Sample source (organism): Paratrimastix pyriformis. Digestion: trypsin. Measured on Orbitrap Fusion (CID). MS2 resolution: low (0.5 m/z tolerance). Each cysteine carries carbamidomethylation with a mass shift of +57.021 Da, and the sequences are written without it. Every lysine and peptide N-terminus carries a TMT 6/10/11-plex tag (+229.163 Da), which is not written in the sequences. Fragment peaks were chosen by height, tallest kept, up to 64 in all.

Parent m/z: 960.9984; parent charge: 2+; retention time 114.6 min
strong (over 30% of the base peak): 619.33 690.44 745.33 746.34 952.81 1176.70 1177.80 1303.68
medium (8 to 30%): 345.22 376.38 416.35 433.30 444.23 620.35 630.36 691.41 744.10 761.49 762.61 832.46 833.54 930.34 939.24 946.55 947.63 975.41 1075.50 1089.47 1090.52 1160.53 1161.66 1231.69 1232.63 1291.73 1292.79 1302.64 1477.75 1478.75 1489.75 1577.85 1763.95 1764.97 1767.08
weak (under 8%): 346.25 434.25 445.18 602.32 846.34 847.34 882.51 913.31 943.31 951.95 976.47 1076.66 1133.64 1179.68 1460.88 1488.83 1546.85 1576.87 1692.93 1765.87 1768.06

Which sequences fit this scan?
DVWDTENAAAWGK
Confidence in the match: firm, 99%

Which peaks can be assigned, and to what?
376.38: y1, 433.30: y2, 619.33: y3, 690.44: y4, 761.49: y5, 832.46: y6, 946.55: y7, 1075.50: y8, 1176.70: y9, 1291.73: y10, 1477.75: y11, 1576.87: y12, 345.22: b1, 444.23: b2, 630.36: b3, 745.33: b4, 846.34: b5, 975.41: b6, 1089.47: b7, 1160.53: b8, 1231.69: b9, 1302.64: b10, 1488.83: b11, 416.35: a2 or y2-NH3, 951.95: precursor-H2O²⁺, 952.81: precursor-NH3²⁺, 434.25: y2 isotope, 445.18: b2 isotope, 620.35: y3 isotope, 691.41: y4 isotope, 746.34: b4 isotope, 762.61: y5 isotope, 833.54: y6 isotope, 976.47: b6 isotope, 1076.66: y8 isotope

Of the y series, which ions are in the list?
y1, y2, y3, y4, y5, y6, y7, y8, y9, y10, y11 and y12.

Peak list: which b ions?
b1, b2, b3, b4, b5, b6, b7, b8, b9, b10 and b11.

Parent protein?
Phospholipase B-like (PAPYR_3662, A0ABQ8UPQ3), residues 35 to 47.